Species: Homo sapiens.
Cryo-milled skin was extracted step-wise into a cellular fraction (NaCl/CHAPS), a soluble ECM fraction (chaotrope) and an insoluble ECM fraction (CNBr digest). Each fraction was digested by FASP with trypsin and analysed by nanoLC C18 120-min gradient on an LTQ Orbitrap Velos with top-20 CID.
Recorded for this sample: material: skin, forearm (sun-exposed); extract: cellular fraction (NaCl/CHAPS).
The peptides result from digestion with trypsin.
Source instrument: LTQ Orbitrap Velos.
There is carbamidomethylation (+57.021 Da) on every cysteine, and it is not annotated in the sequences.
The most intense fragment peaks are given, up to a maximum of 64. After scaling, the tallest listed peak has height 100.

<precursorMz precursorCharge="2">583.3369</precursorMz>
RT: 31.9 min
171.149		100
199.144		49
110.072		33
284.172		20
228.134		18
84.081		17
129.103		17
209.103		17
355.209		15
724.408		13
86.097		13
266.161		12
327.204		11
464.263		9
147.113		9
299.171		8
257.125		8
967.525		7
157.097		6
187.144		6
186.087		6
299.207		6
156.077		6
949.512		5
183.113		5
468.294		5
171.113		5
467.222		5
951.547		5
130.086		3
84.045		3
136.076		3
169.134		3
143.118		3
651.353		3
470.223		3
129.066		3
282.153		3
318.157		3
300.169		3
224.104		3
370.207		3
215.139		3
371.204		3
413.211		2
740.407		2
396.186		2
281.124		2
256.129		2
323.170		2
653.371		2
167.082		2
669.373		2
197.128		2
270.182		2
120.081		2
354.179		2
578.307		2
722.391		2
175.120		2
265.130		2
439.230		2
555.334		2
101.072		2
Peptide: VVAGVANALAH[Oxidation]K
Confidence: very low, 25%
Lower-ranked matches: none of these - moderate, 75%
Peaks accounted for: y1 +K (147.11) | y2 +H[Oxidation] (300.17) | y3 +A (371.20) | y5 +AL (555.33) | y6 +N (669.37) | y7 +A (740.41) | y10 +AGV (967.53) | b2 +VV (199.14) | b3 +A (270.18) | b4 +G (327.20) | y1-H2O (129.10) | y1-NH3 (130.09) | y3-NH3 (354.18) | a2 (171.15) | a4 (299.21) | internal AG-CO (101.07) | internal AG (129.07) | internal VA-CO (143.12) | internal GV (157.10) | internal VA (171.11) | internal AN (186.09) | internal VAG (228.13) | internal ANA (257.13) | internal NAL (299.17) | internal ANAL (370.21) | imm. K-NH3 (84.08) | imm. L/I (86.10) | imm. H (110.07)